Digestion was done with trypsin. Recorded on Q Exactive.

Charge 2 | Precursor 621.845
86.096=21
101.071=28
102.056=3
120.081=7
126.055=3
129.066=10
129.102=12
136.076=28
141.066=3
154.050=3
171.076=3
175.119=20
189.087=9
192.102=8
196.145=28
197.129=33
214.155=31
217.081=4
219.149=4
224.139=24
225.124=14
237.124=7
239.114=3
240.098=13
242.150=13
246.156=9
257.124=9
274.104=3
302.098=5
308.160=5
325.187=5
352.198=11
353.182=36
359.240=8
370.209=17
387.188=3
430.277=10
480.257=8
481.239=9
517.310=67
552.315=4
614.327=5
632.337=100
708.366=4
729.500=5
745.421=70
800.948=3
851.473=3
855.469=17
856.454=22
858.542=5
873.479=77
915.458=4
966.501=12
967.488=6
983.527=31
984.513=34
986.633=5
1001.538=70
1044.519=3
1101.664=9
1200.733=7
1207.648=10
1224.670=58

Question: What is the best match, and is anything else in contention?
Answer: QLQQIDSALAR (99%)

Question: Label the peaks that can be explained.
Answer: y6 = 632.337 | y8 = 873.479 | y9 = 1001.538 | y7 = 745.421 | y5 = 517.310 | b3-NH3 = 353.182 | y9-NH3 = 984.513 | a2 = 214.155 | y9-H2O = 983.527 | a1 = 101.071 | b2-H2O = 224.139 | y8-NH3 = 856.454 | imm. L/I = 86.096 | y1 = 175.119 | y8-H2O = 855.469 | b3 = 370.209 | b2-NH3 = 225.124 | b2 = 242.150 | b3-H2O = 352.198 | y4 = 430.277 | y2 = 246.156 | internal-QQ = 257.124 | b4-NH3 = 481.239 | y3 = 359.240 | b4-H2O = 480.257 | y6-NH3^2 = 308.160 | y6-H2O = 614.327 | b6-H2O = 708.366 | internal-DSA = 274.104 | internal-IDSA = 387.188
Likely co-fragmented peptide: YTDGEVVDKESLILKR, charge 3, m/z 622.34; its peaks: y6 = 729.500 | y7 = 858.542 | y8 = 986.633 | y9 = 1101.664 | y10 = 1200.733